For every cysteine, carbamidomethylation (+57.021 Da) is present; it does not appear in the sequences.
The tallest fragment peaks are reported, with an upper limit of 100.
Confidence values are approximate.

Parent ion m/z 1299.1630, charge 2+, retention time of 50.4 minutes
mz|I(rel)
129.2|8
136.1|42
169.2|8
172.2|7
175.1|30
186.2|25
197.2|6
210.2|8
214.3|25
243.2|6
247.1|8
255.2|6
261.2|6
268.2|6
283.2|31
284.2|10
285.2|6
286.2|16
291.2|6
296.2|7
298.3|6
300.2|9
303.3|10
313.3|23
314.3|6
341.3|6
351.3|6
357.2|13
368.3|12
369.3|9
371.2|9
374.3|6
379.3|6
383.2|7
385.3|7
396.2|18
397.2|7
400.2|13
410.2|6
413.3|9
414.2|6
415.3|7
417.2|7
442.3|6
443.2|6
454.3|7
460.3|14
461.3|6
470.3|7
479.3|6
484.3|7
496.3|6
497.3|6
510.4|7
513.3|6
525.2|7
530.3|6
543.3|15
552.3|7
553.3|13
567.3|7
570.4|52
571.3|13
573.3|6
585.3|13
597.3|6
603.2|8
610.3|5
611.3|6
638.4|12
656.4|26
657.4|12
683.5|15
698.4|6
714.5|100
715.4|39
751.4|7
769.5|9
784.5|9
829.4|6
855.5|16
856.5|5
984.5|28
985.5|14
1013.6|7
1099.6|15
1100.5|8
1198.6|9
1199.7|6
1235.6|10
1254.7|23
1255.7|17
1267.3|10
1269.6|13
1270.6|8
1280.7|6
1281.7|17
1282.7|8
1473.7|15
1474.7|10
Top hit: NVVM(+15.99)ITAQNHGFAVDEATLPANLR - 99%
Modified residues: oxidation on M4 | Elemental formula: C112H181N33O36S | Calculated monoisotopic mass: 2596.3068 Da | Error: +1.8 ppm | Matched intensity: 36% | Bond coverage: 13 of 23 | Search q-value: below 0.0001
Labelled peaks: [(175.1, "y1"), (186.2, "a2"), (197.2, "b2-NH3"), (214.3, "b2"), (296.2, "b3-NH3"), (313.3, "b3"), (385.3, "y3-NH3"), (442.3, "b4-H2O"), (443.2, "b4-NH3"), (460.3, "b4"), (461.3, "b4 isotope"), (552.3, "y5-H2O"), (553.3, "y5-NH3"), (570.4, "y5"), (571.3, "y5 isotope"), (573.3, "b5"), (656.4, "b6-H2O"), (683.5, "y6"), (784.5, "y7"), (855.5, "b8-H2O or y8"), (984.5, "y9"), (985.5, "y9 isotope"), (1099.6, "y10"), (1100.5, "y10 isotope"), (1198.6, "y11"), (1199.7, "y11 isotope"), (1269.6, "y12"), (1270.6, "y12 isotope"), (1473.7, "y14"), (1474.7, "y14 isotope")]

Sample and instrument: The sample comes from Escherichia coli. Sample details: material: cell pellet; medium: Mueller-Hinton II broth; time: overnight culture. Enzyme used for proteolysis: trypsin. Setup: Orbitrap Fusion Lumos, HCD. Fragment masses are of low resolution, good to about 0.5 m/z.